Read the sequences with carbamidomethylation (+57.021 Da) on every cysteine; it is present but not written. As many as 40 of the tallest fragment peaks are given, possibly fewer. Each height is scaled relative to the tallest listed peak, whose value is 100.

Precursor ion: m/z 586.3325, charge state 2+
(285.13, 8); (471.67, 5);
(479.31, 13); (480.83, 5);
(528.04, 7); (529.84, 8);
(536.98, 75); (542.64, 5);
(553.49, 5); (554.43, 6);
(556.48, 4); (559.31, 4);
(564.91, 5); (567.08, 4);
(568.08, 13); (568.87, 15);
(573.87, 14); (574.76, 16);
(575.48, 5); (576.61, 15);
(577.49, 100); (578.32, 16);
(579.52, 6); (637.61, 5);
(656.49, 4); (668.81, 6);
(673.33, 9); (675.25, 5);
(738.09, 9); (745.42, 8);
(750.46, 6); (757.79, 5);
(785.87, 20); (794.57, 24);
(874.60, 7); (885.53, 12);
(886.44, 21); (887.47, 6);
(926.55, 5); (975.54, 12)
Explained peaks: 479.31 [y9-H2O²⁺], 536.98 [y10²⁺], 577.49 [prec-H2O²⁺], 745.42 [y7], 874.60 [y8], 926.55 [a9], 975.54 [y9]
Proposed peptide: VPTETELALAK, probability 99%
Chemical formula: C52H90N12O18; Calculated monoisotopic mass: 1170.6496 Da; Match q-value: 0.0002; Protein match: NAD(P)H dehydrogenase (quinone) (KP509_06G014500, A0A8T2UKK8); Position in protein: 233-243; Species: Ceratopteris richardii; Measured neutral mass: 1170.650 Da

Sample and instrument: The origin of the sample is Ceratopteris richardii. Experimental condition: run type: fraction series; material: frond extract; extract: native extract, size exclusion chromatography. Proteins were cut into peptides with trypsin. Tandem mass spectra were obtained on Orbitrap Fusion. Expect fragment mass errors of up to 0.5 m/z.